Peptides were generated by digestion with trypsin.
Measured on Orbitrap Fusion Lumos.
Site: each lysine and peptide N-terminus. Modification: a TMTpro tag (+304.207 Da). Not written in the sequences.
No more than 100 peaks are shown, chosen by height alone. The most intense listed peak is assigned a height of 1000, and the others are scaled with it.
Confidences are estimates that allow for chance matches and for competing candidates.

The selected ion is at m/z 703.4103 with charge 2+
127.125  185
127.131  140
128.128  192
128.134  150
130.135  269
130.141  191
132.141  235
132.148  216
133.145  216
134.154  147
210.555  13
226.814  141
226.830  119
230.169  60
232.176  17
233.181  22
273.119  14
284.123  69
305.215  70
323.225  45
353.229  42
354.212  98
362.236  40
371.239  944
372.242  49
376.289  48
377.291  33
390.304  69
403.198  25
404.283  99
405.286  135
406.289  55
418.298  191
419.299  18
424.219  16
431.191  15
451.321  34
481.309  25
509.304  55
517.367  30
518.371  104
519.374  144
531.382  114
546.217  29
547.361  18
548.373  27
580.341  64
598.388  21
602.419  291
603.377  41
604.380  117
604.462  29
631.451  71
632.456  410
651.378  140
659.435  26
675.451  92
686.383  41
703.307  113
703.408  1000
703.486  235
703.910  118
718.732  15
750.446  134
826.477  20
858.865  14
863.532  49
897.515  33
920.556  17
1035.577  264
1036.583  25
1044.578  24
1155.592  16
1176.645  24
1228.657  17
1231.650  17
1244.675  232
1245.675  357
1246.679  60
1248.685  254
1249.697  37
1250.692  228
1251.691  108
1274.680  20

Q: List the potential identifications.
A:
#1 GFAAVLGDPVR: 99%

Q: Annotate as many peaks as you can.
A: reporter ion 127.125; reporter ion 127.131; reporter ion 128.128; reporter ion 128.134; reporter ion 130.135; reporter ion 130.141; reporter ion 132.141; reporter ion 132.148; reporter ion 133.145; reporter ion 134.154; cleaved tag 305.215; y3-H2O 353.229; y3-NH3 354.212; b1 362.236; y3 371.239; y3 13C 372.242; a2 481.309; b2 509.304; b3 580.341; b4 651.378; precursor 2+ 703.408; precursor 2+ 13C 703.910; b5 750.446; y8 826.477; b6 863.532; y9 897.515; b7 920.556; b8 1035.577; b8 13C 1036.583; y10 1044.578

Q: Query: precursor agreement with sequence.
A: Error in ppm: +0.8 (calculated m/z 703.4098).

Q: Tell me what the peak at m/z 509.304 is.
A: m/z 509.304 is labelled b2, which refers to the first 2 residues (GF), charge 1+.

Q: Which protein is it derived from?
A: Shikimate synthase (aroK, Q6MHP6), residues 380 to 390.